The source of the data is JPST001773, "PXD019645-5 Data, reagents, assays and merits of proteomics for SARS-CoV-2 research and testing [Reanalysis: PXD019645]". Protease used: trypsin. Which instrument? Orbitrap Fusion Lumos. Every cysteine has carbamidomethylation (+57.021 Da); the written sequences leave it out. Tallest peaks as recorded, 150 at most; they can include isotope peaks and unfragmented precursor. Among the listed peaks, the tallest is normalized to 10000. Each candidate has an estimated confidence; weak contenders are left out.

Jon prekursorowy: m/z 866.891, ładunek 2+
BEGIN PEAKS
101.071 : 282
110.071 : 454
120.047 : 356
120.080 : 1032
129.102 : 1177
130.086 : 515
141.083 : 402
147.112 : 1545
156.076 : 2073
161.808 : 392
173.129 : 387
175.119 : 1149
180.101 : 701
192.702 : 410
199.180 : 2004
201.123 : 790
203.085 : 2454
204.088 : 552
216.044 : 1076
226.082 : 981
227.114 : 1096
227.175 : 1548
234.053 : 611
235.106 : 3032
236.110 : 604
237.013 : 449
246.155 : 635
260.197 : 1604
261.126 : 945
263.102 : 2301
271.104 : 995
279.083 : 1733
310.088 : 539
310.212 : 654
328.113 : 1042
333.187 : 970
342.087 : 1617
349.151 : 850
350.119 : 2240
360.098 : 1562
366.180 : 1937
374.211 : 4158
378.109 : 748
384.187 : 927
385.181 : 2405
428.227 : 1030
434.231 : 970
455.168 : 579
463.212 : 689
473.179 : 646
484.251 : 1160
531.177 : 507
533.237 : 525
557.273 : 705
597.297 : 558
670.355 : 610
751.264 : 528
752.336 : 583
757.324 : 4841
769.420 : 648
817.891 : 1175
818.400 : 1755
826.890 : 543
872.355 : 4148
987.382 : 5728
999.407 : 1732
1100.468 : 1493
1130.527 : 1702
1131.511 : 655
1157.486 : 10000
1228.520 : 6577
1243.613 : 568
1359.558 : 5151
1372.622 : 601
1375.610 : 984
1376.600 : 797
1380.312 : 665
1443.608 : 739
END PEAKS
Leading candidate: LLM[Oxidation]MAGIDDCYTSAR (99%)
Calculated monoisotopic mass: 1731.7630 Da
Share of listed intensity explained: 52%
Backbone bonds with an ion: 13 of 14
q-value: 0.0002
Observed mass: 1731.767 Da
Annotated peaks: 175.119 -> y1, 199.180 -> a2, 203.085 -> int MA, 204.088 -> int MA M+1, 227.175 -> b2, 246.155 -> y2, 261.126 -> int LM[Oxidation], 279.083 -> int M[Oxidation]M, 310.212 -> b3-CH4SO, 333.187 -> y3, 350.119 -> int M[Oxidation]MA, 374.211 -> b3, 434.231 -> y4, 597.297 -> y5, 757.324 -> y6, 872.355 -> y7, 987.382 -> y8, 1100.468 -> y9, 1157.486 -> y10, 1228.520 -> y11, 1359.558 -> y12